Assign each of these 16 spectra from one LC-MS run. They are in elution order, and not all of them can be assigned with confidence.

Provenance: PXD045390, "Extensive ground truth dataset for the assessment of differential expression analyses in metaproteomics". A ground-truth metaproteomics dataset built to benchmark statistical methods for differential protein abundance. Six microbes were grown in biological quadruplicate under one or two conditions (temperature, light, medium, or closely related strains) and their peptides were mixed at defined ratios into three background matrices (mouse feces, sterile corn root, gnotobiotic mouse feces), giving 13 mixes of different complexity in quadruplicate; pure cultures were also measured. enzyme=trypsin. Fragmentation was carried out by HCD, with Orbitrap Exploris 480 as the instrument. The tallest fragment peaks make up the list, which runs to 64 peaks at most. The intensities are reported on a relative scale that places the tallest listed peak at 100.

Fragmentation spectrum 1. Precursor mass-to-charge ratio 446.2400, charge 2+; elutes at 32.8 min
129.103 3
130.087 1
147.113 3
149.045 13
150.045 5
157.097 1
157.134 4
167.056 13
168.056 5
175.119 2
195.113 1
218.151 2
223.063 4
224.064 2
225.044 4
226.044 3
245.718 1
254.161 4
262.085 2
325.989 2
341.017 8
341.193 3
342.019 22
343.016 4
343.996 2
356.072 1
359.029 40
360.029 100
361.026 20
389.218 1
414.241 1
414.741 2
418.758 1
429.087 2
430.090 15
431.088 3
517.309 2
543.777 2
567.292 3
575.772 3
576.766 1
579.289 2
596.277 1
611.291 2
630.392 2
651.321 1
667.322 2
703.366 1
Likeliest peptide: NM[Oxidation]IKVDR
Reliability: 0.30
Alternative assignments: M[Oxidation]NIKNQK (0.20)
More than one peptide fits the precursor and some of the fragments.
Assignments, assuming the first: 630.392: y5, 175.119: y1, 517.309: y4, 262.085: b2, 414.241: precursor-CH4SO 2+, 389.218: y3

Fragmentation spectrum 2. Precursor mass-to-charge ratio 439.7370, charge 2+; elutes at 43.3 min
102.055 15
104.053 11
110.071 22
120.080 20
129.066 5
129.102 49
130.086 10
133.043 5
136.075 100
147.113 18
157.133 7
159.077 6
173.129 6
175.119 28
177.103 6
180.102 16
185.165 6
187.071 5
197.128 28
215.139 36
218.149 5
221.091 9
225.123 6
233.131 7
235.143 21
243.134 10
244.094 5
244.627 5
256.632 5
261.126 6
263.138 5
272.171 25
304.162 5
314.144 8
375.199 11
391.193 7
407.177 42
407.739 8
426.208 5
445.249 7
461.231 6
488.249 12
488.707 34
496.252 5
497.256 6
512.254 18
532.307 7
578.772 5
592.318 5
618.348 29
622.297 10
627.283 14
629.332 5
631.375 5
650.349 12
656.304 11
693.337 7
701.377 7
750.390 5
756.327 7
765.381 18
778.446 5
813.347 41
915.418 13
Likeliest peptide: IM[Oxidation]ASEIAK
Reliability: 0.70
Assignments: 129.102: y1-H2O, 618.348: y6, 197.128: b2-CH4SO, 147.113: y1, 765.381: y7, 102.055: imm. E, 104.053: imm. M, 130.086: y1-NH3, 407.739: precursor-CH4SO 2+, 233.131: a2, 701.377: y7-CH4SO, 261.126: b2, 218.149: y2
Apparently also in the isolation window: ELVYGEDHAER (3+), giving 175.119: y1, 243.134: b2, 304.162: y2, 375.199: y3, 512.254: y4, 627.283: y5, 756.327: y6, 813.347: y7

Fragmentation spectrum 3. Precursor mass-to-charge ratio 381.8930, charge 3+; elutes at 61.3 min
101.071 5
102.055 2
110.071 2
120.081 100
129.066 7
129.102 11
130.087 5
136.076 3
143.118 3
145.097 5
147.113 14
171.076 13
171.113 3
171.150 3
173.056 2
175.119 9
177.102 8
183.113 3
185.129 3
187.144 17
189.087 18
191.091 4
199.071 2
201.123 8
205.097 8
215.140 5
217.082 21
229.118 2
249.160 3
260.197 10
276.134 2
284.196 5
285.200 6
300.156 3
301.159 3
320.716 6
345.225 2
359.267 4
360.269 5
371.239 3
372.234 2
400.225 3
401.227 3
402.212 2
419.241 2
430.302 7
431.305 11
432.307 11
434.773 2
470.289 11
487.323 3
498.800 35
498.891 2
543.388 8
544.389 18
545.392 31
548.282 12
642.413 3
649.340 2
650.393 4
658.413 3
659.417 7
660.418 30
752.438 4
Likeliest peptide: FGAVELRPVR
Reliability: 0.90
Mods: none; Precursor error: +1.0 ppm; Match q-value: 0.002
Assignments: 120.081: imm. F, 498.800: y9 2+, 470.289: y8 2+, 175.119: y1, 177.102: a2, 205.097: b2, 320.716: y5 2+, 752.438: y6-NH3, 300.156: internal-AVE, 371.239: y3, 276.134: b3, 434.773: y7 2+, 102.055: imm. E

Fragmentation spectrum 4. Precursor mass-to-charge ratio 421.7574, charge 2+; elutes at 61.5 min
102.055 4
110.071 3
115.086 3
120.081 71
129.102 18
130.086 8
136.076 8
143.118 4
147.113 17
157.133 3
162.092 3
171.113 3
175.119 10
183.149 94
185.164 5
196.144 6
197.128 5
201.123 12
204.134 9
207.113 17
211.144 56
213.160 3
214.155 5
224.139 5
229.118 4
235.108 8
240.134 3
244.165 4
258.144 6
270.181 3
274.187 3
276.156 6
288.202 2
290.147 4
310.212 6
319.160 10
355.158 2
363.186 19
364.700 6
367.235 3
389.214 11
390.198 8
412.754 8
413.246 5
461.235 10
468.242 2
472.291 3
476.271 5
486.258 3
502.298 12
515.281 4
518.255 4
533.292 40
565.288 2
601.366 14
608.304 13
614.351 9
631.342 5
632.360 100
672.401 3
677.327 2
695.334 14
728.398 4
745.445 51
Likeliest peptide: VAAVLDVR
Reliability: 0.90
Mods: none; Precursor error: -2.3 ppm; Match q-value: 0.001; Protein's organism: Bacteroides thetaiotaomicron
Assignments: 601.366: y5, 502.298: y4, 389.214: y3, 175.119: y1, 412.754: precursor-H2O 2+, 214.155: a3, 224.139: b3-H2O, 413.246: precursor-NH3 2+, 143.118: a2, 171.113: b2, 274.187: y2, 672.401: y6

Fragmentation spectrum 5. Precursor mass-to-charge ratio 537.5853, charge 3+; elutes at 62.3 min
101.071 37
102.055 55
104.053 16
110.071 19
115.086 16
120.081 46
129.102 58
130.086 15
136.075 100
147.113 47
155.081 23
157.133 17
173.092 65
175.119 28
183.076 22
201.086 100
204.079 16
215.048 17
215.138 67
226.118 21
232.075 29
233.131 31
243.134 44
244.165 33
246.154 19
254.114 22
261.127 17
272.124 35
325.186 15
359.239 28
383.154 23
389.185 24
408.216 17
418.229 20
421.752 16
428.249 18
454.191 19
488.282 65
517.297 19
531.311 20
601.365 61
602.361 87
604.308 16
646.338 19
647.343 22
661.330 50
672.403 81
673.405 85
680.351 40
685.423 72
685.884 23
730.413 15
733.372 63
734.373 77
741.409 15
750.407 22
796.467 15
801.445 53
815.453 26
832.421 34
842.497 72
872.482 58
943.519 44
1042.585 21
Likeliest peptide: no peptide assigned
Several fragments fit a peptide of similar m/z: EAAEAIELAR (2+), giving 175.119: y1, 201.086: b2, 246.154: y2, 272.124: b3, 359.239: y3, 488.282: y4, 601.365: y5, 672.403: y6, 801.445: y7, 872.482: y8, 943.519: y9

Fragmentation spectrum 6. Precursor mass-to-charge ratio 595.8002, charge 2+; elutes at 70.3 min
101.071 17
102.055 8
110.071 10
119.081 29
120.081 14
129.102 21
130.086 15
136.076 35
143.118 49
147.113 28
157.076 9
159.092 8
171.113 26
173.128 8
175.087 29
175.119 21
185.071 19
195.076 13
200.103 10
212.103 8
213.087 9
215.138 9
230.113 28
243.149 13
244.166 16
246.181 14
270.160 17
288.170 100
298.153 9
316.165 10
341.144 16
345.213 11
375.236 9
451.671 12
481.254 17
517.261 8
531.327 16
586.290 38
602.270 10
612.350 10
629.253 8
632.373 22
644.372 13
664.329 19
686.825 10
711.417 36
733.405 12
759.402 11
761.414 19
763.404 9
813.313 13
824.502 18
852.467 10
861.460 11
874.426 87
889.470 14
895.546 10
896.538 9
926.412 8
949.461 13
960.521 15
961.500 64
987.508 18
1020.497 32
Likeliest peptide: not identified

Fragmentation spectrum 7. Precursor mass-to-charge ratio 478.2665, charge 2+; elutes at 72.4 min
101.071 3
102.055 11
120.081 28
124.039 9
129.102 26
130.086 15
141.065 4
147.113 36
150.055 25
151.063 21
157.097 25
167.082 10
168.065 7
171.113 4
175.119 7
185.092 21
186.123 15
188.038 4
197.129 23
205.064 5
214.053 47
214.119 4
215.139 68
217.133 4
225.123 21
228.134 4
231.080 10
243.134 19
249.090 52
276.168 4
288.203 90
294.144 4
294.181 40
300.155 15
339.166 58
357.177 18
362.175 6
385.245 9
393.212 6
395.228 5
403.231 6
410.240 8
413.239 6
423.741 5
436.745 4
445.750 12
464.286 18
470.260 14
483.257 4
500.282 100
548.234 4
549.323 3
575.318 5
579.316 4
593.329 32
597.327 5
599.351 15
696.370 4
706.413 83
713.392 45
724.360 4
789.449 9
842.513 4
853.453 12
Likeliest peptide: ELNVPDIR
Reliability: 0.98
Mods: none; Precursor error: +5.2 ppm; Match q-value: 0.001
Assignments: 500.282: y4, 288.203: y2, 215.139: a2, 339.166: b3-H2O, 713.392: y6, 225.123: b2-H2O, 243.134: b2, 357.177: b3, 599.351: y5, 102.055: a1, 175.119: y1, 403.231: y3, 483.257: y4-NH3, 696.370: y6-NH3
Apparently also in the isolation window: TM[Oxidation]IEGIFK (2+), giving 147.113: y1, 249.090: b2, 294.181: y2, 362.175: b3, 464.286: y4, 548.234: b5, 593.329: y5, 706.413: y6, 853.453: y7

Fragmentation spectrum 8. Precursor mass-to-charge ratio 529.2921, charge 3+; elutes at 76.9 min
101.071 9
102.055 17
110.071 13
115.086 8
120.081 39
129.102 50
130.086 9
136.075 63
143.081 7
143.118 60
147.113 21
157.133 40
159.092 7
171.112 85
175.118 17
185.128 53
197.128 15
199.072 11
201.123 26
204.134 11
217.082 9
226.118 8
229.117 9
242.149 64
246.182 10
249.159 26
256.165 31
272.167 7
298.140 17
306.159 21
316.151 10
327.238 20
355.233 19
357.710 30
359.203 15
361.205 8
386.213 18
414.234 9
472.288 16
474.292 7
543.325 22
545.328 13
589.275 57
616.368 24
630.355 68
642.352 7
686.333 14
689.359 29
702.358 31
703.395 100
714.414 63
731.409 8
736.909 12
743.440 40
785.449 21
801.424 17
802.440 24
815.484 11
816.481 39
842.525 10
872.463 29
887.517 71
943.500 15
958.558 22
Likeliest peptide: ATLKAASAAAAAANDLR
Reliability: 0.35
Assignments: 714.414: b8, 357.710: b8 2+, 872.463: y9, 785.449: b9, 175.118: y1, 801.424: y8, 943.500: y10
Apparently also in the isolation window: VAALSAAIDVK (2+), giving 147.113: y1, 171.112: b2, 242.149: b3, 246.182: y2, 355.233: b4, 361.205: y3, 474.292: y4, 545.328: y5, 616.368: y6, 703.395: y7, 816.481: y8, 887.517: y9, 958.558: y10

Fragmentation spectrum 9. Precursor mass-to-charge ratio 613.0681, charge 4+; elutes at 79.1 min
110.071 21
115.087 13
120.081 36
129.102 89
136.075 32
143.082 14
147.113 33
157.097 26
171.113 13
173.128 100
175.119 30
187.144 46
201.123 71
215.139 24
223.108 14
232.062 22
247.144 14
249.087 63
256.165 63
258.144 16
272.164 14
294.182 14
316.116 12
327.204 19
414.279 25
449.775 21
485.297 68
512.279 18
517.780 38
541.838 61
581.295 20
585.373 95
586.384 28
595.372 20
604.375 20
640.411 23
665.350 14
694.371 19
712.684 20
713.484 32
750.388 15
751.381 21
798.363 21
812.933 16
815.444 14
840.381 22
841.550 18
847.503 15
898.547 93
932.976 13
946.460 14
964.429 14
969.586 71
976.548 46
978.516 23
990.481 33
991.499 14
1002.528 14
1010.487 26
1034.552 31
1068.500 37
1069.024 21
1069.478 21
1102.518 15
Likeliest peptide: LSIGVDSNQNHLHPGSVLTSM[Oxidation]VK
Reliability: 0.90
Mods: oxidation on M21; Precursor error: +0.1 ppm; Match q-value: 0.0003
Assignments: 173.128: a2, 129.102: y1-H2O, 201.123: b2, 517.780: y10 2+, 990.481: y18 2+, 147.113: y1, 1034.552: y10, 1010.487: b10-H2O, 110.071: imm. H, 712.684: y20 3+, 581.295: y5, 258.144: internal-SIG, 750.388: y21 3+, 932.976: y17 2+

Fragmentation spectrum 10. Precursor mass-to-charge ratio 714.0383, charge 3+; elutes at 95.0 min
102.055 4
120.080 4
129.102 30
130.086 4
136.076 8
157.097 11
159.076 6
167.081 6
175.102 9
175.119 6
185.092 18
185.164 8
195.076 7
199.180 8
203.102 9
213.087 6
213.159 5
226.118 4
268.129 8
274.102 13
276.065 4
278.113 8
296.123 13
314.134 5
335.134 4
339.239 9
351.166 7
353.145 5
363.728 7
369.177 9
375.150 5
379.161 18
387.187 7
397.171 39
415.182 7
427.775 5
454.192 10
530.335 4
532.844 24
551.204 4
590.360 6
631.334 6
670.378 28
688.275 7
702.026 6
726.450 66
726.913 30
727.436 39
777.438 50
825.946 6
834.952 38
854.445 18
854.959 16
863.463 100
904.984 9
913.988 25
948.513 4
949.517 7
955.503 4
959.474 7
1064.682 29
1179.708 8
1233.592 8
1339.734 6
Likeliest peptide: unassigned

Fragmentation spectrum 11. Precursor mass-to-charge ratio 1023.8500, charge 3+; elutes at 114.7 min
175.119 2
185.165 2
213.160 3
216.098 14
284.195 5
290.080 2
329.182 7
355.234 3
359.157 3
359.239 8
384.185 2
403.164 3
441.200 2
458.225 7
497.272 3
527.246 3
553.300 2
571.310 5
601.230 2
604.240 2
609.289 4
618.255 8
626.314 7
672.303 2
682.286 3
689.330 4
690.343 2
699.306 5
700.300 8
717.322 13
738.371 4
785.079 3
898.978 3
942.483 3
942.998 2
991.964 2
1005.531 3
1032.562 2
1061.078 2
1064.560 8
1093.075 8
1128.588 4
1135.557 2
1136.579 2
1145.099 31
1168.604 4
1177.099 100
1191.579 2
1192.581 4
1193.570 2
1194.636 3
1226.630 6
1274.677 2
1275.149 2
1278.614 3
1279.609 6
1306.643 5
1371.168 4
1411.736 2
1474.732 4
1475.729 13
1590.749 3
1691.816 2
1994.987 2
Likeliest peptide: TNIEC[Carbamidomethyl]VPAGPFSGPMVVSM[Oxidation]RPLAPADAIR
Reliability: 0.45
Alternative assignments: TNIEC[Carbamidomethyl]VPAGPFSGPM[Oxidation]VVSMRPLAPADAIR (0.40)
The peaks do not settle the modification site.
Assignments, assuming the first: 1177.099: y23 2+, 216.098: b2, 1475.729: y28-H2O 2+, 717.322: b6, 618.255: b5, 700.300: b6-NH3, 1064.560: y20 2+, 359.239: y3, 1093.075: y21 2+, 329.182: b3, 458.225: b4, 1226.630: y24 2+, 1306.643: y25 2+, 699.306: b6-H2O, 1128.588: y22 2+, 689.330: a6, 1371.168: y26 2+, 1168.604: y23-NH3 2+, 403.164: internal-IEC[Carbamidomethyl], 898.978: y17 2+, 942.483: y18 2+, 1194.636: y24-CH4SO 2+, 601.230: b5-NH3, 441.200: b4-NH3, 1032.562: y20-CH4SO 2+, 290.080: internal-EC[Carbamidomethyl], 175.119: y1

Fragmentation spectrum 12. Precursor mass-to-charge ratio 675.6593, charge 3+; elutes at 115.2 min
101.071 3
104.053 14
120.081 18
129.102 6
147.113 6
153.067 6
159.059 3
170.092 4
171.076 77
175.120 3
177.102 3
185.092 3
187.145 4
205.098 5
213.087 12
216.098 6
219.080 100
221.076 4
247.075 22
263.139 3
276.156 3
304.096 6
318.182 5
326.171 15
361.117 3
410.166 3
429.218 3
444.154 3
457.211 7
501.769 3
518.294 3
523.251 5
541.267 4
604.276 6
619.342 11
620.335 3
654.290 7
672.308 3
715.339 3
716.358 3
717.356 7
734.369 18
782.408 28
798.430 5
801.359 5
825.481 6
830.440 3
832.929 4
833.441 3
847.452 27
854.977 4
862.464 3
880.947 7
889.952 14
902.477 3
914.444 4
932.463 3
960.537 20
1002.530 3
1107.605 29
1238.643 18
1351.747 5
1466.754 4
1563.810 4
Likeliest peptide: DMGGTPDLMFIIDTNKEK
Reliability: 0.99
Mods: none; Precursor error: -1.7 ppm; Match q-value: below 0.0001
Assignments: 219.080: a2, 1107.605: y9, 782.408: y13 2+, 847.452: y7, 247.075: b2, 960.537: y8, 1238.643: y10, 734.369: y6, 120.081: imm. F, 326.171: internal-PDL, 889.952: y16 2+, 104.053: imm. M, 213.087: internal-PD, 619.342: y5, 880.947: y16-H2O 2+, 457.211: internal-PDLM, 216.098: internal-TN, 604.276: internal-PDLMF, 129.102: y1-H2O, 304.096: b3, 147.113: y1, 832.929: y14 2+, 1466.754: y12, 1563.810: y13, 444.154: b5-H2O, 361.117: b4, 276.156: y2, 716.358: y6-H2O, 518.294: y4, 185.092: internal-PD-CO

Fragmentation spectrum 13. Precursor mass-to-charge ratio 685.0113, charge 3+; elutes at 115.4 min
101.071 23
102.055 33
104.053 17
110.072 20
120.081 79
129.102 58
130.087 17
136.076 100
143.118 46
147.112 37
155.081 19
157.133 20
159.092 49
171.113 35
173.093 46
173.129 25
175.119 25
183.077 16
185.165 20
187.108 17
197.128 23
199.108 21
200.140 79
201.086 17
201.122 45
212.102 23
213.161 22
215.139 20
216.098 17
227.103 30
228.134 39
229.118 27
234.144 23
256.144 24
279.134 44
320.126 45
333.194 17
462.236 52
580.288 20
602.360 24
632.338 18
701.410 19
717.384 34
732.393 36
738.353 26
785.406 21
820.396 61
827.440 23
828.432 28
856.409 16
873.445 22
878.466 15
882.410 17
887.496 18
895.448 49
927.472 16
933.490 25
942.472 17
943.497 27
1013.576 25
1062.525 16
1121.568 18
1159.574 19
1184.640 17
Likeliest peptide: THLEAWIDEAGLDTVLNR
Reliability: 0.60
Assignments: 159.092: imm. W, 717.384: y6, 102.055: imm. E, 738.353: b6, 175.119: y1, 602.360: y5, 110.072: imm. H, 887.496: y8
Apparently also in the isolation window: KVEVFEYPELGMEAVWK (3+), giving 147.112: y1, 333.194: y2, 632.338: y5, 732.393: b6, 820.396: y7, 895.448: b7, 933.490: y8, 1062.525: y9, 1159.574: y10

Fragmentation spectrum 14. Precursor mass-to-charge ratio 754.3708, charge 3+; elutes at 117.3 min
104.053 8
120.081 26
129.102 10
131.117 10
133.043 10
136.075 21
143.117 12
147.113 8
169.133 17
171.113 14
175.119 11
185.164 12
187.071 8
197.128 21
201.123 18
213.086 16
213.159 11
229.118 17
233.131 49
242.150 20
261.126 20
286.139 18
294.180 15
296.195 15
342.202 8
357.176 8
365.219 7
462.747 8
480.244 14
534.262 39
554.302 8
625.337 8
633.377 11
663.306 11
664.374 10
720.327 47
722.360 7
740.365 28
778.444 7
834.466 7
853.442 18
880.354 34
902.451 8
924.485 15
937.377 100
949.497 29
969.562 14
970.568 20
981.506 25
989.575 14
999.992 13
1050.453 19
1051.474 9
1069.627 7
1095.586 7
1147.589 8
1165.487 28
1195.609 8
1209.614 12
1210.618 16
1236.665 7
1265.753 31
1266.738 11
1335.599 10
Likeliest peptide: no peptide assigned

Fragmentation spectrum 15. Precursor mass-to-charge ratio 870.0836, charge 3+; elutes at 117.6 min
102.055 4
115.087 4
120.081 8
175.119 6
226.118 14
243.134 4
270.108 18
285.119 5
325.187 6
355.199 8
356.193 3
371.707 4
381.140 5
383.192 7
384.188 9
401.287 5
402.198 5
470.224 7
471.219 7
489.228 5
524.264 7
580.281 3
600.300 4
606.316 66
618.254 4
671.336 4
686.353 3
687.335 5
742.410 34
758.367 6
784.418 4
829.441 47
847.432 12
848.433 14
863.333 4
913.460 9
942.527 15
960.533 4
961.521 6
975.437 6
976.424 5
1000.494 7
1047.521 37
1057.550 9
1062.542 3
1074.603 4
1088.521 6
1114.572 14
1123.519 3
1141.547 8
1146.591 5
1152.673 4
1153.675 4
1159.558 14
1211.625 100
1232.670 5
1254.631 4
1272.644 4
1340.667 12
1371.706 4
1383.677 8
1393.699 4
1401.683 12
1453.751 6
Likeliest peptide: M[Oxidation]NQEVMNLFNPQVPAQNFDSIR
Reliability: 0.85
Alternative assignments: MNQEVM[Oxidation]NLFNPQVPAQNFDSIR (0.05)
The peaks do not settle the modification site.
Mods: oxidation on M1; Precursor error: +3.1 ppm; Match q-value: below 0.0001
Assignments, assuming the first: 1047.521: y9, 120.081: imm. F, 524.264: y9 2+, 175.119: y1, 976.424: b8, 1146.591: y10, 1371.706: y12, 102.055: imm. E, 618.254: b5, 863.333: b7, 686.353: y12 2+

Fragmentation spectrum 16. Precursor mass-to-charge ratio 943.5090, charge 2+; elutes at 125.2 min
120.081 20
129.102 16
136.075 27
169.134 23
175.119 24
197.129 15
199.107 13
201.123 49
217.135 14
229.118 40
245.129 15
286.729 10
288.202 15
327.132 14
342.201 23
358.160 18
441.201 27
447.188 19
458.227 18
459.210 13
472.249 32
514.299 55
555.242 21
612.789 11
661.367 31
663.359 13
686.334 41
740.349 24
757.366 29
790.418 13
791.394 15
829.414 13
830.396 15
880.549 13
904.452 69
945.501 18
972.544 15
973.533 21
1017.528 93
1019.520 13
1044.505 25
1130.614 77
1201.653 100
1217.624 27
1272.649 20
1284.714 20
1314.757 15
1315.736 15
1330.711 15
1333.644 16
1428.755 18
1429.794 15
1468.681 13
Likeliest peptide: no peptide assigned